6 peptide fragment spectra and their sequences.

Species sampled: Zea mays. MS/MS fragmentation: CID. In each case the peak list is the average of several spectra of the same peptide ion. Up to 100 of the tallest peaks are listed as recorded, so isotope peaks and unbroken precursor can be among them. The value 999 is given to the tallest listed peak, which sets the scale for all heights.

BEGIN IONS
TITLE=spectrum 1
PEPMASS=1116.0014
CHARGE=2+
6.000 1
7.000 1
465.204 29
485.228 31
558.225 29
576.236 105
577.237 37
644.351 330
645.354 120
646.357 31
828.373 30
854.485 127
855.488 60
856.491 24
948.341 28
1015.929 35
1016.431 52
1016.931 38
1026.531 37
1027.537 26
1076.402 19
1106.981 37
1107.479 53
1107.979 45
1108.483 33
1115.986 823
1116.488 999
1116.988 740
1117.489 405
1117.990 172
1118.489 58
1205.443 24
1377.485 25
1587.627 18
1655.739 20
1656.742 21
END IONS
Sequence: SLSC[Carbamidomethyl]QPC[Carbamidomethyl]DQEGDPLPGTELK
Reliability: highly likely, 90%
PTMs: carbamidomethylation on C4 and carbamidomethylation on C7
Formula: C91H147N25O36S2
Fragment matches: 558.225 b5-H2O+, 576.236 b5+, 577.237 b5+ iso1, 644.351 y6+, 645.354 y6+ iso1, 646.357 y6+ iso2, 828.373 y15++, 854.485 y8+, 855.488 y8+ iso1, 856.491 y8+ iso2, 948.341 b8+, 1015.929 y18++, 1016.431 y18++ iso1, 1016.931 y18++ iso2, 1026.531 y10+, 1027.537 y10+ iso1, 1076.402 b9+, 1106.981 precursor-H2O++, 1107.479 precursor-H2O++ iso1, 1107.979 precursor-H2O++ iso2, 1108.483 precursor-H2O++ iso3, 1115.986 precursor++, 1116.488 precursor++ iso1, 1116.988 precursor++ iso2, 1117.489 precursor++ iso3, 1205.443 b10+, 1377.485 b12+, 1587.627 b14+, 1655.739 y15+, 1656.742 y15+ iso1

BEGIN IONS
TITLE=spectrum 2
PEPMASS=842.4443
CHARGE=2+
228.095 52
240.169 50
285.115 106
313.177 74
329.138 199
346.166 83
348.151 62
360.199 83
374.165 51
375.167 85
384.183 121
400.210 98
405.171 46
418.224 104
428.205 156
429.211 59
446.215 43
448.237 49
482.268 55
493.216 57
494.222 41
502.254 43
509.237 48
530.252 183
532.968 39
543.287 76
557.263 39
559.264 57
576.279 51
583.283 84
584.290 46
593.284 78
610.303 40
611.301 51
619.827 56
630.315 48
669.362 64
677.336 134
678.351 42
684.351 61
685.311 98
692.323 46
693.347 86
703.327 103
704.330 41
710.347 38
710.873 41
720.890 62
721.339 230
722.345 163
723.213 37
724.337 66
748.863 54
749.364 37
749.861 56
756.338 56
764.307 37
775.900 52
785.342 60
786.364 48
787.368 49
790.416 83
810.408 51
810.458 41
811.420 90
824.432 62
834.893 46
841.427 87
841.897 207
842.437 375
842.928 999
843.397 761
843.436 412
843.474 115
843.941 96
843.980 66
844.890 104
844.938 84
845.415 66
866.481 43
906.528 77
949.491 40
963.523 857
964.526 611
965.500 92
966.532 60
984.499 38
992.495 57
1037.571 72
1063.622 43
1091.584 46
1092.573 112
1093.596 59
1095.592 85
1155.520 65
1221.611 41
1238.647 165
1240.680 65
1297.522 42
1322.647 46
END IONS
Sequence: SGTTVFQPGLLAEAHR
Reliability: highly likely, 90%
PTMs: none
Formula: C74H118N22O23
Fragment matches: 228.095 b3-H2O+, 329.138 b4-H2O+, 418.224 a5+, 428.205 b5-H2O+, 429.211 b5-H2O+ iso1, 446.215 b5+, 482.268 y9++, 583.283 y5+, 584.290 y5+ iso1, 593.284 b6+, 611.301 y11-NH3++, 619.827 y11++, 669.362 y12++, 678.351 y6-H2O+, 693.347 a7+, 703.327 b7-H2O+, 704.330 b7-H2O+ iso1, 710.873 y13-H2O++, 721.339 b7+, 722.345 b7+ iso1, 790.416 y15-NH3++, 842.437 precursor++, 866.481 y8+, 963.523 y9+, 964.526 y9+ iso1, 1091.584 y10+, 1221.611 y11-NH3+, 1238.647 y11+

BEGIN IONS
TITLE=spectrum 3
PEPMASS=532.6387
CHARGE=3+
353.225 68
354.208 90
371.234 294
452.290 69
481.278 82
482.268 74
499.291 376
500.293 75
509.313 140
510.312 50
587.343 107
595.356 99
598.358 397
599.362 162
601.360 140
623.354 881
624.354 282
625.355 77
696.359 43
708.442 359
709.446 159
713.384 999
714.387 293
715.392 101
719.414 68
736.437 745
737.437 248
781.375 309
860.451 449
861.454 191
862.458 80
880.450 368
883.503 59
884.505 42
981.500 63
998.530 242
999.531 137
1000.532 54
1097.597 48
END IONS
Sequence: RPVVGNLFDVQPVR
Reliability: almost certain, 99%
PTMs: none
Formula: C72H118N22O19
Fragment matches: 353.225 b3+, 354.208 y3-NH3+, 371.234 y3+, 452.290 b4+, 481.278 y4-H2O+, 482.268 y4-NH3+, 499.291 y4+, 500.293 y4+ iso1, 509.313 b5+, 510.312 b5+ iso1, 595.356 a6+, 598.358 y5+, 599.362 y5+ iso1, 623.354 b6+, 624.354 b6+ iso1, 625.355 b6+ iso2, 696.359 y6-NH3+, 708.442 a7+, 709.446 a7+ iso1, 713.384 y6+, 714.387 y6+ iso1, 715.392 y6+ iso2, 719.414 b7-NH3+, 736.437 b7+, 737.437 b7+ iso1, 860.451 y7+, 861.454 y7+ iso1, 862.458 y7+ iso2, 883.503 b8+, 884.505 b8+ iso1, 981.500 b9-NH3+, 998.530 b9+, 999.531 b9+ iso1, 1000.532 b9+ iso2, 1097.597 b10+

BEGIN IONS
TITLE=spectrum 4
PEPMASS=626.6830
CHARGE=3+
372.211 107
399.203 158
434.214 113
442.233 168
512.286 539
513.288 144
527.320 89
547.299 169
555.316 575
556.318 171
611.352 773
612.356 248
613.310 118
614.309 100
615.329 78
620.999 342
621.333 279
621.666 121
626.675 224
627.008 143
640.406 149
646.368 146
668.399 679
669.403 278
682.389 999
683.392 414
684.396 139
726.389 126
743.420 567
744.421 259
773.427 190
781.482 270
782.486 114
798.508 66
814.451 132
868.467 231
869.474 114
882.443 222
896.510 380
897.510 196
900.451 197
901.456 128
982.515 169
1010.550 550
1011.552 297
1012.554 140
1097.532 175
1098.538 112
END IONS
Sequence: RGDILLLDNWAVLHSR
Reliability: almost certain, 99%
PTMs: none
Formula: C84H136N26O23
Fragment matches: 399.203 y3+, 442.233 b4+, 512.286 y4+, 513.288 y4+ iso1, 527.320 a5+, 555.316 b5+, 556.318 b5+ iso1, 611.352 y5+, 612.356 y5+ iso1, 620.999 precursor-NH3+++, 621.333 precursor-NH3+++ iso1, 621.666 precursor-NH3+++ iso2, 626.675 precursor+++, 627.008 precursor+++ iso1, 640.406 a6+, 668.399 b6+, 669.403 b6+ iso1, 682.389 y6+, 683.392 y6+ iso1, 684.396 y6+ iso2, 781.482 b7+, 782.486 b7+ iso1, 868.467 y7+, 869.474 y7+ iso1, 896.510 b8+, 897.510 b8+ iso1, 982.515 y8+, 1010.550 b9+, 1011.552 b9+ iso1, 1012.554 b9+ iso2, 1097.532 y9+, 1098.538 y9+ iso1

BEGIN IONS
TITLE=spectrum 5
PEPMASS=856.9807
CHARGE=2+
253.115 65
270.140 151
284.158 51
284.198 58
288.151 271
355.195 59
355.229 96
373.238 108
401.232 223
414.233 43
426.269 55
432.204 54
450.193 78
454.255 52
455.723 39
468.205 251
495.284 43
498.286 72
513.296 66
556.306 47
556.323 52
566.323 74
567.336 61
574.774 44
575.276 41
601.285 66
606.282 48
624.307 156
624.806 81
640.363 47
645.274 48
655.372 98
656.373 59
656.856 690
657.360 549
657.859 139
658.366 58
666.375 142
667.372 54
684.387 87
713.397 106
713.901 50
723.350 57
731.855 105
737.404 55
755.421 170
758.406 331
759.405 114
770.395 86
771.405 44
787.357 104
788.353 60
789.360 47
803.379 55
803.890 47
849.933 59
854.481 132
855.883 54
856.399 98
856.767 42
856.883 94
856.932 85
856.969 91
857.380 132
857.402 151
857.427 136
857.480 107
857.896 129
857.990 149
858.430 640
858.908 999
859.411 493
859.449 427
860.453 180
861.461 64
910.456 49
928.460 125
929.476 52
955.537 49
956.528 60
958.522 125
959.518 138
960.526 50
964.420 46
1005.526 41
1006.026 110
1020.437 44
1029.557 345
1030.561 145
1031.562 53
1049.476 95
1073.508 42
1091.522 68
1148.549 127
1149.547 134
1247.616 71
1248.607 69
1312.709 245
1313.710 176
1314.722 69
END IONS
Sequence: SSLLPSVAVTPVAQSTR
Reliability: almost certain, 99%
PTMs: none
Formula: C74H129N21O25
Fragment matches: 270.140 b3-H2O+, 284.158 PSV internal, 288.151 b3+, 355.195 PSVA internal, 373.238 a4+, 401.232 b4+, 454.255 PSVAV internal, 498.286 b5+, 556.306 y11-NH3++, 656.856 y13++, 657.360 y13++ iso1, 657.859 y13++ iso2, 658.366 y13++ iso3, 666.375 b7-H2O+, 667.372 b7-H2O+ iso1, 684.387 b7+, 713.397 y14++, 713.901 y14++ iso1, 737.404 b8-H2O+, 755.421 b8+, 758.406 y7+, 759.405 y7+ iso1, 854.481 b9+, 856.969 precursor++, 859.449 y8+, 860.453 y8+ iso1, 861.461 y8+ iso2, 955.537 b10+, 958.522 y9+, 959.518 y9+ iso1, 960.526 y9+ iso2, 1029.557 y10+, 1030.561 y10+ iso1, 1031.562 y10+ iso2, 1312.709 y13+, 1313.710 y13+ iso1, 1314.722 y13+ iso2

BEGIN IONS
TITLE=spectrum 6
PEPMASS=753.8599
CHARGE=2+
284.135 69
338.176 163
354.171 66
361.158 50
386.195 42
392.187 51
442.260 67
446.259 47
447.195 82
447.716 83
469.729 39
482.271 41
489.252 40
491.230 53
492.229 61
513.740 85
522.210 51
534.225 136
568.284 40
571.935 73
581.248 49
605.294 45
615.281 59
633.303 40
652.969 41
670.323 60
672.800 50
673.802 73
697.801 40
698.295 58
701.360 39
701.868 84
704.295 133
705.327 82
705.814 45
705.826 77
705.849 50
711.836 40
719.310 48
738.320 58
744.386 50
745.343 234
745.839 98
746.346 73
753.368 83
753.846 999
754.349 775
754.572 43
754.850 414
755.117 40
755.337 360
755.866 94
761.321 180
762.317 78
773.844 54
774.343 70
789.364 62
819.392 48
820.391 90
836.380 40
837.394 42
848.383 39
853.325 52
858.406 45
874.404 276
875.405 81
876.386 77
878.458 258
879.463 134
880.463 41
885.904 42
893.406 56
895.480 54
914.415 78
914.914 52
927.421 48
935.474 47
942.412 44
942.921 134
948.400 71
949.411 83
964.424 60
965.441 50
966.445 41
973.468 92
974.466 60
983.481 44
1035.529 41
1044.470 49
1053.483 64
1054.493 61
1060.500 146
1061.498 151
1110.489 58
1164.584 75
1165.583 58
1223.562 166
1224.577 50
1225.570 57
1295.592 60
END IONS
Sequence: PWYSVLGNHDYR
Reliability: almost certain, 99%
PTMs: none
Formula: C70H95N19O19
Fragment matches: 284.135 b2+, 338.176 y2+, 447.195 b3+, 534.225 b4+, 605.294 a5+, 615.281 b5-H2O+, 633.303 b5+, 704.295 y5+, 705.327 y11++, 705.826 y11++ iso1, 745.343 precursor-NH3++, 745.839 precursor-NH3++ iso1, 746.346 precursor-NH3++ iso2, 753.846 precursor++, 754.349 precursor++ iso1, 754.850 precursor++ iso2, 761.321 y6+, 762.317 y6+ iso1, 874.404 y7+, 875.405 y7+ iso1, 973.468 y8+, 974.466 y8+ iso1, 1060.500 y9+, 1061.498 y9+ iso1, 1223.562 y10+, 1224.577 y10+ iso1, 1225.570 y10+ iso2